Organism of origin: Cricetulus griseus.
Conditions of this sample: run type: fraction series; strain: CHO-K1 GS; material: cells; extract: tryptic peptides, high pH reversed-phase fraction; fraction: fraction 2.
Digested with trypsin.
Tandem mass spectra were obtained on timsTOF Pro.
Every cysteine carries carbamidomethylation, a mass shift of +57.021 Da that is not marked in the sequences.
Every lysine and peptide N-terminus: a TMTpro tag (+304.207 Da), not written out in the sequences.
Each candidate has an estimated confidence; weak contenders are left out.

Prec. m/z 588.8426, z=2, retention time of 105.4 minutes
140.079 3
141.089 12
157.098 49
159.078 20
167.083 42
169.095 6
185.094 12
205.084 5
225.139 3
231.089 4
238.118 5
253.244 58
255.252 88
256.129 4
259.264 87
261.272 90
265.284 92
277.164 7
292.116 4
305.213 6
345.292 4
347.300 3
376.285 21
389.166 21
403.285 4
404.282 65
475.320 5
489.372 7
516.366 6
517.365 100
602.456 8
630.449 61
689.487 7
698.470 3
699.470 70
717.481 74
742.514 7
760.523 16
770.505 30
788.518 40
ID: VIISAPSAD
Confidence: more likely than not
Runners-up: VILSAPSAD, less likely
Mass alone cannot separate the I and L versions.
Precursor neutral mass: 1175.671 Da
Annotation for the first candidate:
517.365 b2
717.481 b4
699.470 b4-H2O
404.282 b1
630.449 b3
788.518 b5
770.505 b5-H2O
389.166 y4
376.285 a1
760.523 a5
602.456 a3
489.372 a2
689.487 a4
305.213 whole tag
169.095 int(AP)
205.084 y2
238.118 int(SAP-H2O)
292.116 y3
256.129 int(SAP)